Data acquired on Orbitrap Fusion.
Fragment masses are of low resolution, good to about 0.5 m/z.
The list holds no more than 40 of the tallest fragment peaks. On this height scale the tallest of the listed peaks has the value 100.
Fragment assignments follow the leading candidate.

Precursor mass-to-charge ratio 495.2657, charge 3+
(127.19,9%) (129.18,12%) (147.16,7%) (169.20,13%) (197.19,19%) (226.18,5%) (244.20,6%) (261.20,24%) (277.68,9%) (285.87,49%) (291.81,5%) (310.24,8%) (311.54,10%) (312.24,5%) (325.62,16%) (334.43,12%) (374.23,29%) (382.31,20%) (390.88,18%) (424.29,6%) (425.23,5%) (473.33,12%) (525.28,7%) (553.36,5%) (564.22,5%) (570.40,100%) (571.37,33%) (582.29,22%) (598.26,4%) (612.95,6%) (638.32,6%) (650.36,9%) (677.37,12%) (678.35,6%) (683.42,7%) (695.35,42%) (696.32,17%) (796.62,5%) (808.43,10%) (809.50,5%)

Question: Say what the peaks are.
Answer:
147.16: y1 +K
261.20: y2 +N
374.23: y3 +I
473.33: y4 +V
570.40: y5 +P
285.87: y5 2+
683.42: y6 +I
796.62: y7 +L
197.19: b2 +(ac)-GP
129.18: y1-H2O
244.20: y2-NH3
553.36: y5-NH3
169.20: a2
226.18: a3
571.37: y5 M+1

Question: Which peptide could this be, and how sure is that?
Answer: (ac)-GPGSM(ox)EALIPVINK
Match probability: 99%
Other contenders: none

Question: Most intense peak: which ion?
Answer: For m/z 570.40, the assignment is y5: the last 5 residues (PVINK), charge 1+.

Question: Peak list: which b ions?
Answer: b2.

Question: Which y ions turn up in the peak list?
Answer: y1, y2, y3, y4, y5, y6 and y7.

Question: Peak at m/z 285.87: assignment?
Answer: m/z 285.87 is due to y5 2+, that is, the last 5 residues (PVINK), charge 2+.